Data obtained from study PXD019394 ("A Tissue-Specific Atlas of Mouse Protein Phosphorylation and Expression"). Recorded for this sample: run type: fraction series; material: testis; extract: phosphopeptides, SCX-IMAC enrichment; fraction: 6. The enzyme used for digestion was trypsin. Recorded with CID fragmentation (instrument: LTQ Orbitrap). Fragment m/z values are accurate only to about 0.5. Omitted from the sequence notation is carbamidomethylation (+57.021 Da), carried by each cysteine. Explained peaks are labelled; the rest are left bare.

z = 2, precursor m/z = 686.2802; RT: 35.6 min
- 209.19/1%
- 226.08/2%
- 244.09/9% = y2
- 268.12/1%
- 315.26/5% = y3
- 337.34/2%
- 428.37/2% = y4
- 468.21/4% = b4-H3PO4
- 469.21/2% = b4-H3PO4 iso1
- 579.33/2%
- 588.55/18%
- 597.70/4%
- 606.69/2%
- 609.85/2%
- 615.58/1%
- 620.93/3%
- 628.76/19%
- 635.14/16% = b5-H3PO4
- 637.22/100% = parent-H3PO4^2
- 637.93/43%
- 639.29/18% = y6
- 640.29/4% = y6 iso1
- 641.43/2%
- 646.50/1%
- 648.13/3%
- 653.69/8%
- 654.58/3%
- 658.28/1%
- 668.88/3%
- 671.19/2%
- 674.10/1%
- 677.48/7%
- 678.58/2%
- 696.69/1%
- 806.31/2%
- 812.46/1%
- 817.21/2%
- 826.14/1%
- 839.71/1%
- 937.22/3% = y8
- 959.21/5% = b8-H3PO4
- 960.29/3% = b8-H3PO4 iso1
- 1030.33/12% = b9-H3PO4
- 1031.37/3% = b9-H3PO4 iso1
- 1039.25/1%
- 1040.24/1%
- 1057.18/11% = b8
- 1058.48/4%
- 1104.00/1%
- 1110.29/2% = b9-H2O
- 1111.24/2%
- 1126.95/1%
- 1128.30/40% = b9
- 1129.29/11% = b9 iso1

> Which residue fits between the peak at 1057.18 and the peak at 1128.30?
A gap of 71.12 fits alanine (A), residue mass 71.04.

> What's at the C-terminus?
Lysine, written K.

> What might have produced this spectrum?
  [Gln->pyro-Glu]-QRS[Phospho]MS[Phospho]PNLAPK: 0.99

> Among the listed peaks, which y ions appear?
y2, y3, y4, y6 and y8.

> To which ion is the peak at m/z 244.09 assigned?
m/z 244.09 = y2; the last 2 residues (PK), charge 1+.

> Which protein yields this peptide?
Pre-mRNA cleavage complex 2 protein Pcf11 (Pcf11, G3X9Z4), residues 508 to 518.

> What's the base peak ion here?
m/z 637.22 is due to parent-H3PO4^2, that is, the whole peptide after loss of phosphoric acid.